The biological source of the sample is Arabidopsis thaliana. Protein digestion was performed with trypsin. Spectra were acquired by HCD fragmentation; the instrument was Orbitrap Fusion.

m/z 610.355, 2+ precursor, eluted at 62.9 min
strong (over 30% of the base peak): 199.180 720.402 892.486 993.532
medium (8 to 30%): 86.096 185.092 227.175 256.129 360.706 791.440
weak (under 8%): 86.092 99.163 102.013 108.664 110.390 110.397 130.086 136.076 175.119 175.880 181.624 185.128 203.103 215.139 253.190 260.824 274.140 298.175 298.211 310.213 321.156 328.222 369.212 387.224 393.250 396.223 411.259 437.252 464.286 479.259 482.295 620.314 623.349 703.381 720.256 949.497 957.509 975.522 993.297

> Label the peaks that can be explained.
175.119 y(1); 437.252 y(3); 623.349 y(5); 720.402 y(6); 360.706 y(6)(2+); 791.440 y(7); 396.223 y(7)(2+); 892.486 y(8); 993.532 y(9); 227.175 b(2); 328.222 b(3); 321.156 y(2)-17; 703.381 y(6)-17; 975.522 y(9)-18; 310.213 b(3)-18; 411.259 b(4)-18; 482.295 b(5)-18; 199.180 a(2); 185.092 int. PS; 203.103 int. TT; 215.139 int. IT; 256.129 int. APS; 274.140 int. TTA; 387.224 int. ITTA; 86.096 Imm-L/I; 136.076 Imm-Y

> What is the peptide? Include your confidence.
LITTAPSVVYR
Estimated probability: 99%

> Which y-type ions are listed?
y1, y3, y5, y6, y7, y8 and y9.

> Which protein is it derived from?
Translation factor GUF1 homolog, chloroplastic (At5g08650, Q9FNM5), residues 444 to 454.

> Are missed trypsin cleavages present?
None.